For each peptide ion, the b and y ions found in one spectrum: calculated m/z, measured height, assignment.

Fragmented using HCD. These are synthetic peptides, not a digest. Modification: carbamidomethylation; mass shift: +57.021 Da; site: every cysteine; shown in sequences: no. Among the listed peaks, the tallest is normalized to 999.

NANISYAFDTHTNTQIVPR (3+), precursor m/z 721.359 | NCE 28
875.4314=999 y15^2+
186.0873=557 b2
300.1302=382 b3
831.9153=363 y14^2+
750.3837=300 y13^2+
988.9949=299 y17^2+
272.1717=290 y2
928.5211=215 y8
714.8651=206 y12^2+
931.9734=205 y16^2+
413.2143=181 b4
583.8174=141 y10^2+
827.4734=135 y7
641.3309=121 y11^2+
175.1190=114 y1
1065.5800=108 y9
371.2401=104 y3
1281.6545=98 y11
484.3242=89 y4
1166.6277=75 y10
612.3828=65 y5
1499.7601=57 y13
533.2936=56 y9^2+

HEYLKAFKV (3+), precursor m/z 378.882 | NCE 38
267.1088=999 b2
430.1721=557 b3
246.1812=314 y2
118.0863=135 y1
543.2562=121 b4
371.6978=60 b6^2+
393.2496=57 y3
464.2867=49 y4
671.3511=25 b5
592.3817=22 y5
742.3882=19 b6
445.2320=6 b7^2+

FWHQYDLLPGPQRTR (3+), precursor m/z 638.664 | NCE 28
790.9182=999 y13^2+
722.3888=839 y12^2+
658.3595=495 y11^2+
519.3143=396 y9^2+
471.2139=286 b3
406.2303=198 y7^2+
334.1550=126 b2
576.8278=92 y10^2+
877.3628=71 b6
599.2725=66 b4
175.1190=58 y1
1103.5309=50 b8
883.9579=38 y14^2+
462.7723=34 y8^2+
990.4468=29 b7
762.3358=22 b5
276.1666=16 y2

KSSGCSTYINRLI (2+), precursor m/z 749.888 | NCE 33
1370.6732=999 y12
1283.6412=916 y11
979.5571=831 y8
515.3300=608 y4
791.4774=555 y6
1196.6093=509 y10
628.4141=489 y5
892.5251=471 y7
627.7984=467 b11^2+
216.1343=364 b2
1139.5878=316 y9
684.3405=239 b12^2+
871.3615=156 b8
401.2871=156 y3
520.2184=136 b5
303.1663=127 b3
984.4455=126 b9
607.2504=94 b6
708.2981=93 b7
360.1878=68 b4
245.1860=67 y2
132.1019=46 y1
1098.4884=46 b10

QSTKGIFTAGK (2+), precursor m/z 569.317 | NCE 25
411.2476=999 y8^2+
693.3930=854 y7
204.1343=516 y2
147.1128=480 y1
275.1714=436 y3
922.5356=397 y9
523.2875=328 y5
376.2191=297 y4
505.2875=270 y10^2+
216.0979=254 b2
821.4880=220 y8
461.7715=184 y9^2+
934.4993=162 b9
991.5208=157 b10
1009.5677=153 y10
863.4622=142 b8
636.3715=133 y6
496.2640=127 b10^2+
317.1456=60 b3
615.3461=47 b6

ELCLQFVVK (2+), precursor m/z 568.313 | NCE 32
893.4913=999 y7
733.4607=911 y6
620.3766=723 y5
492.3181=541 y4
147.1128=440 y1
246.1812=398 y2
447.2493=241 y7^2+
345.2496=227 y3
403.1646=121 b3
243.1339=116 b2
1006.5754=31 y8
503.7914=26 y8^2+
791.3756=11 b6
644.3073=8 b5

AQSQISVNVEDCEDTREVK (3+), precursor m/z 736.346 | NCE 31
840.3807=999 y14^2+
200.1030=961 b2
1004.4680=847 y17^2+
896.9227=644 y15^2+
747.3304=444 y12^2+
1280.5424=363 y10
796.8647=331 y13^2+
632.3726=329 y5
1493.6537=258 y12
147.1128=257 y1
1036.4728=241 y8
1151.4998=234 y9
287.1350=198 b3
246.1812=152 y2
960.9520=145 y16^2+
1679.7542=123 y14
1379.6107=112 y11
576.2535=92 y9^2+
876.4421=88 y7
690.3090=86 y11^2+
518.7401=81 y8^2+
640.7748=81 y10^2+
1592.7220=52 y13
531.3250=43 y4

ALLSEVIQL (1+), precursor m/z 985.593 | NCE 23
854.4982=999 b8
514.2871=174 b5
726.4396=128 b7
801.4716=97 y7
613.3555=96 b6

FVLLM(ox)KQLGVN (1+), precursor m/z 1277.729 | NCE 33
360.2282=999 b3
247.1441=630 b2
876.5012=330 b7
658.3882=328 y6
473.3122=293 b4
620.3477=176 b5
989.5853=145 b8
748.4426=101 b6
1145.6752=64 b10
805.4236=52 y7

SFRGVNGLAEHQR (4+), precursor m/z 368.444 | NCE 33
640.3162=999 y5
440.2365=903 y3
320.6617=639 y5^2+
569.2791=568 y4
303.1775=479 y2
220.6219=444 y3^2+
175.1190=359 y1
448.2303=250 b4
547.2987=217 b5
391.2088=147 b3
405.7145=133 y7^2+
285.1432=102 y4^2+
377.2037=101 y6^2+
753.4002=60 y6
196.1080=52 b3^2+
718.3631=48 b7
810.4217=43 y7
235.1077=41 b2
224.6188=19 b4^2+
661.3416=17 b6
359.6852=16 b7^2+
462.7359=16 y8^2+
251.8049=15 y6^3+
412.8900=12 y11^3+
461.9128=11 y12^3+
331.1745=9 b6^2+
274.1530=7 b5^2+

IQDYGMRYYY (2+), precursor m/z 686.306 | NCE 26
1130.4612=999 y8
242.1499=325 b2
852.3709=259 y6
1015.4342=250 y7
357.1768=160 b3
1258.5198=116 y9
1027.4666=100 b8
629.7635=87 y9^2+
182.0812=77 y1
345.1445=64 y2
1190.5299=63 b9
664.3090=61 y4
864.4033=60 b7
595.7686=52 b9^2+
514.2369=51 b8^2+
795.3494=45 y5
520.2402=21 b4
508.2078=17 y3
508.2207=17 y7^2+
432.7053=10 b7^2+
577.2617=5 b5
708.3021=5 b6